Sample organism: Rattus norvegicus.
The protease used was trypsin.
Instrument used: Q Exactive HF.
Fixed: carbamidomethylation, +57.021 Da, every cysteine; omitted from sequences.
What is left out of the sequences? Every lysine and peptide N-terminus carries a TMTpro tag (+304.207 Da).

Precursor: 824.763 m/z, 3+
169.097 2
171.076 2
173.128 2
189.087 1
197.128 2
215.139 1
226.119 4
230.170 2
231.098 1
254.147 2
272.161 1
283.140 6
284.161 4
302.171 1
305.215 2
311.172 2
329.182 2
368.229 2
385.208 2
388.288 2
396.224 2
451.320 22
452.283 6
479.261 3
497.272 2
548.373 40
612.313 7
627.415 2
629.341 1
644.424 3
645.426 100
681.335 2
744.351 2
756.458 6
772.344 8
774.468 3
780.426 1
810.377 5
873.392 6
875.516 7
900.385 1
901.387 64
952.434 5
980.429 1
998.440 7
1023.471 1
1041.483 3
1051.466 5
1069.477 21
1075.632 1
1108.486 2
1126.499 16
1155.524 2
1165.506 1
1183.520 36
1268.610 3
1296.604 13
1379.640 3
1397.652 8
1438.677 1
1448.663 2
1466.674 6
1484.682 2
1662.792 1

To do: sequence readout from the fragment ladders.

The precursor is at m/z 824.763, its charge is 3+, and its neutral mass is 2471.267 Da.

y-ion series, C-terminus onward, starting at 19.018 (water plus a proton):
y1 451.320: +432.302 = K(+304.21)
y2 548.373: +97.053 = P
y3 645.426: +97.053 = P
y4 774.468: +129.042 = E
y5 875.516: +101.048 = T
y7 1075.632: +200.116 = a gap that fits L/I + S, or T + V (order open)
From the final y ion to the whole peptide (MH+): 1396.64 = a stretch of undetermined residues

b series, reading in from the N-terminus, initial value a proton (1.007):
b1 452.283: +451.276 = F with the terminal +304.21
b2 612.313: +160.030 = C(+57.02)
b3 772.344: +160.031 = C(+57.02)
b4 901.387: +129.043 = E
b5 998.440: +97.053 = P
b6 1069.477: +71.037 = A
b7 1126.499: +57.022 = G
b8 1183.520: +57.021 = G
b9 1296.604: +113.084 = L/I
b10 1397.652: +101.048 = T
b11 1484.682: +87.030 = S

The complement of y 875.516 lies 113.08 from b 1484.682: L/I

The peptide that matches is FCCEPAGGLTSLTEPPK, with a calculated mass of 2471.269 Da. The steps do not tell L from I, so the letters chosen there are not shown by the ladders.

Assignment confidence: high, 99%
Peak assignments: 169.097 -> internal PA, 171.076 -> internal TS-H2O, 189.087 -> internal TS, 197.128 -> internal LT-H2O, 215.139 -> internal LT, 226.119 -> internal PAG, 231.098 -> internal TE, 272.161 -> internal GLT, 283.140 -> internal PAGG, 284.161 -> internal LTS-H2O, 302.171 -> internal LTS, 305.215 -> cleaved tag, 329.182 -> internal GGLT, 396.224 -> internal PAGGL, 451.320 -> y1, 452.283 -> b1, 497.272 -> internal PAGGLT, 548.373 -> y2, 612.313 -> b2, 627.415 -> y3-H2O, 645.426 -> y3, 744.351 -> a3, 756.458 -> y4-H2O, 772.344 -> b3, 774.468 -> y4, 873.392 -> a4, 875.516 -> y5, 901.387 -> b4, 980.429 -> b5-H2O, 998.440 -> b5, 1041.483 -> a6, 1051.466 -> b6-H2O, 1069.477 -> b6, 1075.632 -> y7, 1108.486 -> b7-H2O, 1126.499 -> b7, 1155.524 -> a8, 1165.506 -> b8-H2O, 1183.520 -> b8, 1268.610 -> a9, 1296.604 -> b9, 1379.640 -> b10-H2O, 1397.652 -> b10, 1466.674 -> b11-H2O, 1484.682 -> b11